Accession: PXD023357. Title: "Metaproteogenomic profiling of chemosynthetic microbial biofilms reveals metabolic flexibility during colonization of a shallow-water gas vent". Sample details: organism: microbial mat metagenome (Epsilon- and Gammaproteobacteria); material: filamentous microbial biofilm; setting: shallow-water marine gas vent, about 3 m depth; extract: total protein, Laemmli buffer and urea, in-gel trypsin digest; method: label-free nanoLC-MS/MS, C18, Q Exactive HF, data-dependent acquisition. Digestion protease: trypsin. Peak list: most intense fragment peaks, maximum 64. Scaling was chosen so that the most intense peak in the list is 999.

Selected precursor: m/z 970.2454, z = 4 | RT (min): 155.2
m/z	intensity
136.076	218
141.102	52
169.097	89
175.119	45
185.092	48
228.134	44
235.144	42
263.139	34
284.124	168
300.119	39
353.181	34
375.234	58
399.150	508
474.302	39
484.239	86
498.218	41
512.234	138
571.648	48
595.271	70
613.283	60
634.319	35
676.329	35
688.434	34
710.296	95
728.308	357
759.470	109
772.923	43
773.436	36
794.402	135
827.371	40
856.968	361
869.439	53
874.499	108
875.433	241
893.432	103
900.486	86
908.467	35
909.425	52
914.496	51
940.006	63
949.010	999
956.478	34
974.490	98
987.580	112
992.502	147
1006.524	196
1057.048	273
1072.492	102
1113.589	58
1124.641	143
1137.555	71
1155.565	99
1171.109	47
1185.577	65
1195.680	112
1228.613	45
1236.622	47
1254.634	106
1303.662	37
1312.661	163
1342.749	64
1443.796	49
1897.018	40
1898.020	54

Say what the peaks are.
136.076 imm Y
141.102 PA-CO internal
169.097 PA internal
175.119 y1
185.092 PS internal
235.144 VY-CO internal
263.139 VY internal
284.124 PAD internal
300.119 DPS internal
353.181 PSPA internal
375.234 y3
399.150 PADD internal
474.302 y4
512.234 PADDL internal
571.648 y16+++
613.283 PADDLT internal
676.329 b7-H2O
688.434 y6
759.470 y7
772.923 y14++
856.968 y16++
874.499 y8
893.432 b9
900.486 y17++
908.467 y26+++
940.006 y18-H2O++
949.010 y18++
974.490 b10-H2O
987.580 y9
992.502 b10
1006.524 y19++
1057.048 y20++
1113.589 y21++
1124.641 y10
1137.555 b11-H2O
1155.565 b11
1171.109 y22++
1195.680 y11
1228.613 y23++
1236.622 b12-H2O
1254.634 b12
1303.662 y25-H2O++
1312.661 y25++
1342.749 y12
1443.796 y13
1897.018 y18
1898.020 y18 iso1

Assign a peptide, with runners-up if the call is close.
TGSITSFQAVYVPADDLTDPSPATTFAHLDATLVLSR, probability 99%

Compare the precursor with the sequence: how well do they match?
With a calculated m/z of 970.2428, the error comes to +2.7 ppm.